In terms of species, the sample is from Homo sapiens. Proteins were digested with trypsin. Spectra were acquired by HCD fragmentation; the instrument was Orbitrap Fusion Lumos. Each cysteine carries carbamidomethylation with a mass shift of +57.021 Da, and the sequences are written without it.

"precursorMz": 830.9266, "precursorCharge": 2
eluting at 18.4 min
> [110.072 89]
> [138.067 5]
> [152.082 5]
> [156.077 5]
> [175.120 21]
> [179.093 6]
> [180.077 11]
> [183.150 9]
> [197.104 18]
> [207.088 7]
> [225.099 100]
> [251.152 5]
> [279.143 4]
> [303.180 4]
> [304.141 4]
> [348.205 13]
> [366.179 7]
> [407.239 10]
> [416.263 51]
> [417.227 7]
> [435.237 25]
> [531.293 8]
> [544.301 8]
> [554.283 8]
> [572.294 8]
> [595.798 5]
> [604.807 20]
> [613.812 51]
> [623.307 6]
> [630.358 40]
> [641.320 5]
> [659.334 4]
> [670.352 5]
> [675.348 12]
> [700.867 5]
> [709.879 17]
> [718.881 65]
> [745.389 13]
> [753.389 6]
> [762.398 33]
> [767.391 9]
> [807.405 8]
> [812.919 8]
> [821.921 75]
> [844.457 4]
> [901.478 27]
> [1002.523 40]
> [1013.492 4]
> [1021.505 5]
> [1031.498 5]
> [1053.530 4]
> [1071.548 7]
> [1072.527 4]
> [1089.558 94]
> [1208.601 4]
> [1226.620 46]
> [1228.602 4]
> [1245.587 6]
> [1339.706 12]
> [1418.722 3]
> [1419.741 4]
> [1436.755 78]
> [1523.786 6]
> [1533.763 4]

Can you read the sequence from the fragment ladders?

Precursor neutral mass is 1659.839 Da (m/z 830.9266, charge state 2+).

y series, read from the C-terminus, beginning at water plus a proton (19.018):
y1 175.120: +156.102 = R
y2 303.180: +128.060 = Q
y3 416.263: +113.083 = L/I
y4 531.293: +115.030 = D
y5 630.358: +99.065 = V
y6 745.389: +115.031 = D
y7 844.457: +99.068 = V
y8 901.478: +57.021 = G
y9 1002.523: +101.045 = T
y10 1089.558: +87.035 = S
y11 1226.620: +137.062 = H
y12 1339.706: +113.086 = L/I
y13 1436.755: +97.049 = P
y14 1523.786: +87.031 = S
Delta mass, final y ion to intact peptide (MH+): 137.06 = H

With a proton (1.007) as the starting point, the b ladder from the N-terminus reads:
b2 225.099: +224.092 = possibly H + S (order not shown)
b4 435.237: +210.138 = possibly L/I + P (order not shown)
b5 572.294: +137.057 = H
b6 659.334: +87.040 = S
b ion 1031.498: +372.164 = a gap consistent with W + W
b ion 1245.587: +214.089 = possibly D + V (order not shown)
From the final b ion to the full peptide (MH+, water subtracted): 397.25 = an unresolved gap

The peptide assignment is HSPLHSTGVDVDLQR, for which the calculated mass is 1659.833 Da. The masses do not tell L from I, so that choice is not read from the ladders.

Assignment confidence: 99%
Fragment ions:
110.072: immonium H
175.120: y1
197.104: a2
207.088: b2-H2O
225.099: b2
251.152: internal LH
303.180: y2
304.141: b3-H2O
348.205: internal PLH
407.239: a4
416.263: y3
417.227: b4-H2O
435.237: b4
531.293: y4
544.301: a5
554.283: b5-H2O
572.294: b5
604.807: y11-H2O²⁺
613.812: y11²⁺
630.358: y5
641.320: b6-H2O
659.334: b6
670.352: y12²⁺
709.879: y13-H2O²⁺
718.881: y13²⁺
745.389: y6
753.389: y14-H2O²⁺
762.398: y14²⁺
821.921: parent-H2O²⁺
844.457: y7
901.478: y8
1002.523: y9
1013.492: b10-H2O
1031.498: b10
1071.548: y10-H2O
1072.527: y10-NH3
1089.558: y10
1208.601: y11-H2O
1226.620: y11
1245.587: b12
1339.706: y12
1419.741: y13-NH3
1436.755: y13
1523.786: y14